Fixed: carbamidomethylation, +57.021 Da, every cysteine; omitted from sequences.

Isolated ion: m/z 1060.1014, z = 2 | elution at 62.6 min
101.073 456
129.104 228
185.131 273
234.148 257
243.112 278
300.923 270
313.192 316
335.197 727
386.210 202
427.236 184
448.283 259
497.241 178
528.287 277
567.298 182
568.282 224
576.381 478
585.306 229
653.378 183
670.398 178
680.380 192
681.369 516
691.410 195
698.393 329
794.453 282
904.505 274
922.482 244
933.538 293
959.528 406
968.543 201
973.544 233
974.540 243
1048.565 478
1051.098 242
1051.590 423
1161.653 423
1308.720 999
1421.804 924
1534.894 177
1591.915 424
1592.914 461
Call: LAQNTGIIFIDEIDKITSK
Match probability: 99%
Other candidates: none
Chemical formula: C95H159N23O31
Error: +14.6 ppm
Backbone bonds with an ion: 15 of 18
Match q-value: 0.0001
Observed mass: 2118.188 Da
What each peak is: 101.073 is imm Q, 129.104 is y1-H2O, 185.131 is b2, 234.148 is y2, 243.112 is internal-QN, 313.192 is b3, 335.197 is y3, 386.210 is internal-NTGI, 427.236 is b4, 448.283 is y4, 528.287 is b5, 567.298 is b6-H2O, 568.282 is b6-NH3, 576.381 is y5, 585.306 is b6, 670.398 is a7, 680.380 is b7-H2O, 681.369 is b7-NH3, 691.410 is y6, 698.393 is b7, 794.453 is b8-NH3, 933.538 is y8, 959.528 is y17-NH3 2+, 1048.565 is y9, 1051.098 is precursor-H2O 2+, 1051.590 is precursor-NH3 2+, 1161.653 is y10, 1308.720 is y11, 1421.804 is y12, 1534.894 is y13, 1591.915 is y14, 1592.914 is y14 iso1

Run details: Recorded for this sample: material: bacterial cells; medium: meat simulation medium; time: exponential growth phase. The enzyme used for digestion was trypsin. Instrument: Q Exactive HF-X, HCD.